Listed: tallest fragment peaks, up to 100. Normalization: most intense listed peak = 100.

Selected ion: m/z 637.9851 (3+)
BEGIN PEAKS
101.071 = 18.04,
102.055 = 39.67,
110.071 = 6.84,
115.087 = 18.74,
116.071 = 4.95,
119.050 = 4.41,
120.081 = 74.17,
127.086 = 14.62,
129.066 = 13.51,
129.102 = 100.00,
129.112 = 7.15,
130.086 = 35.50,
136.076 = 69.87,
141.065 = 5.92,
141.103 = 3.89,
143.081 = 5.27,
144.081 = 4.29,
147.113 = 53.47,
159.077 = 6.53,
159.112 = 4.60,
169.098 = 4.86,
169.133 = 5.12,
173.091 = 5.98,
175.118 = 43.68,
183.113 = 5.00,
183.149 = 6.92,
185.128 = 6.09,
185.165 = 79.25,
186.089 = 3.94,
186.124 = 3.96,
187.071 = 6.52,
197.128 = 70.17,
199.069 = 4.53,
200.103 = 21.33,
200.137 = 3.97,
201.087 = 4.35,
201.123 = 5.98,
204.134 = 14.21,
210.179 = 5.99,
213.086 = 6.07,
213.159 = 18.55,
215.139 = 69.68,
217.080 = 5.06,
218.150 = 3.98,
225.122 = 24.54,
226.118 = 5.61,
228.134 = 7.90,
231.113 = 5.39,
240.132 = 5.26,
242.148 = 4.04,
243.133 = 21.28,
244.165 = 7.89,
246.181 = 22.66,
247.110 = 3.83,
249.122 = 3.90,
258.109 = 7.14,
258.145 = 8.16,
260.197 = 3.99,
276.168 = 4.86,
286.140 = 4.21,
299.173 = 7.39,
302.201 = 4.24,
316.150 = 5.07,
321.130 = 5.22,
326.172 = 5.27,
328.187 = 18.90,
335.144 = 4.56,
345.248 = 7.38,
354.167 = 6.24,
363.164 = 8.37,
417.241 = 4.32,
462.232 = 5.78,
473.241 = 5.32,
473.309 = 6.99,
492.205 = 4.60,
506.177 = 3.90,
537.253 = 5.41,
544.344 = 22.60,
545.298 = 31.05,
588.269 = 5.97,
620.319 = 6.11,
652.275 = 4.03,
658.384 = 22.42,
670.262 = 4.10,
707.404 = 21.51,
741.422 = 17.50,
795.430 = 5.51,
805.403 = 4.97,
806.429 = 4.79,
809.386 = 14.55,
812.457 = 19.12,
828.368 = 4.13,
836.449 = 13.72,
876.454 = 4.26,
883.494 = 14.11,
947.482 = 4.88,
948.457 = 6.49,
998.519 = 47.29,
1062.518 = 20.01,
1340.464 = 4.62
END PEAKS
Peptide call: ELEFKEDGQEYAQVVK
Reliability: 0.99
Alternatives: none in contention
PTMs: none
Chemical formula: C85H130N20O30
Monoisotopic mass: 1910.9262 Da
Mass error: +3.8 ppm
Matched intensity: 44%
Protein: Eukaryotic translation initiation factor 4C (PHATRDRAFT_8976, B7FP79)
Order taken from the database: E1-L2, E3-Q9
Peak labels: 129.10 = y1-18, 120.08 = imm F, 136.08 = imm Y, 215.14 = a2, 147.11 = y1, 102.06 = a1, 130.09 = y1-17, 225.12 = b2-18, 246.18 = y2, 544.34 = y5, 707.40 = y6, 243.13 = b2, 101.07 = imm Q, 836.45 = y7, 363.16 = internal YAQ, 299.17 = internal AQV, 345.25 = y3, 473.31 = y4, 354.17 = b3-18, 462.23 = internal YAQV, 947.48 = y8-17, 492.21 = internal QEYA

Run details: Organism(s): Phaeodactylum tricornutum. Sample conditions: strain: Pt1 CCMP2561; material: cells; time: 7 days. The protease used was trypsin. The fragmentation method was HCD, and the measurements were made on Q Exactive HF.